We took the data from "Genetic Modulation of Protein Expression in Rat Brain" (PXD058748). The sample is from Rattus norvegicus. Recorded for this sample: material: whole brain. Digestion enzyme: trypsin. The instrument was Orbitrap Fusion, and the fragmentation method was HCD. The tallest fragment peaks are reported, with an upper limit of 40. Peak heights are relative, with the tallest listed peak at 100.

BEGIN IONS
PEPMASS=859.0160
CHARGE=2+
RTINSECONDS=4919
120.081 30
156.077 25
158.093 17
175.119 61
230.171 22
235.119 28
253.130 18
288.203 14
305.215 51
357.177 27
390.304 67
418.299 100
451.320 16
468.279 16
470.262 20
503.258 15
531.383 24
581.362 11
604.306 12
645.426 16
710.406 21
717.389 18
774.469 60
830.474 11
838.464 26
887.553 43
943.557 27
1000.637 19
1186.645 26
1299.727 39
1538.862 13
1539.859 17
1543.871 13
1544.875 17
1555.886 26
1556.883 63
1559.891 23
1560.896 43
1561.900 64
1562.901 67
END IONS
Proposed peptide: [TMTpro]-IINELILTAQER (99%)
Precursor mass error: +4.0 ppm; Share of listed intensity explained: 53%; Protein's organism: Rattus norvegicus; Neutral mass: 1716.017 Da; Order not shown by the fragments: A9-E11
Interpreted peaks: 158.093: y1-NH3 | 175.119: y1 | 305.215: intact tag | 357.177: internal-INE | 390.304: a1 | 418.299: b1 | 470.262: internal-INEL | 503.258: y4 | 531.383: b2 | 604.306: y5 | 645.426: b3 | 717.389: y6 | 774.469: b4 | 830.474: y7 | 887.553: b5 | 943.557: y8 | 1000.637: b6 | 1186.645: y10 | 1299.727: y11